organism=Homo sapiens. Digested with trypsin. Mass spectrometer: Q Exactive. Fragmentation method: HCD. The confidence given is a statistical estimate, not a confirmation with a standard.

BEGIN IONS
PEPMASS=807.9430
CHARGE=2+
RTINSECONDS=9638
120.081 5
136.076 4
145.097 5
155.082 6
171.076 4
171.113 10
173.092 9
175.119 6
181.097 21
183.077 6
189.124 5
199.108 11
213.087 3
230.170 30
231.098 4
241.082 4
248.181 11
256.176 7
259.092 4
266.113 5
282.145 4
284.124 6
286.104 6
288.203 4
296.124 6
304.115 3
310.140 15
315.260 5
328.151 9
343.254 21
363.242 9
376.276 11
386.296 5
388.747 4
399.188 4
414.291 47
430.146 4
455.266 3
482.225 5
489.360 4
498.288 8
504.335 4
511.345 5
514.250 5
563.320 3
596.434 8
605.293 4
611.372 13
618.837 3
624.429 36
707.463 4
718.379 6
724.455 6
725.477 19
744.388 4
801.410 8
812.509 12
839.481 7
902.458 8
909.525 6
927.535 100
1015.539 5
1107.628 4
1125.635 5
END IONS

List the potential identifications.
[TMT6plex]-LAPITSDPTEATAV
Conf.: 0.99
Close rivals: -

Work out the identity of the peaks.
145.097 = int. AT-CO; 155.082 = int. AT-H2O; 171.113 = y2-H2O; 173.092 = int. AT; 181.097 = int. PT-H2O; 189.124 = y2; 199.108 = int. PT; 213.087 = int. DP; 230.170 = whole tag; 231.098 = int. TE; 286.104 = int. TSD-H2O; 304.115 = int. TSD; 310.140 = int. PTE-H2O; 315.260 = a1; 328.151 = int. PTE; 343.254 = b1; 386.296 = a2; 399.188 = int. PTEA; 414.291 = b2; 511.345 = b3; 514.250 = int. PITSD; 596.434 = a4; 624.429 = b4; 707.463 = b5-H2O; 725.477 = b5; 812.509 = b6; 909.525 = b7-H2O; 927.535 = b7; 1107.628 = b9-H2O; 1125.635 = b9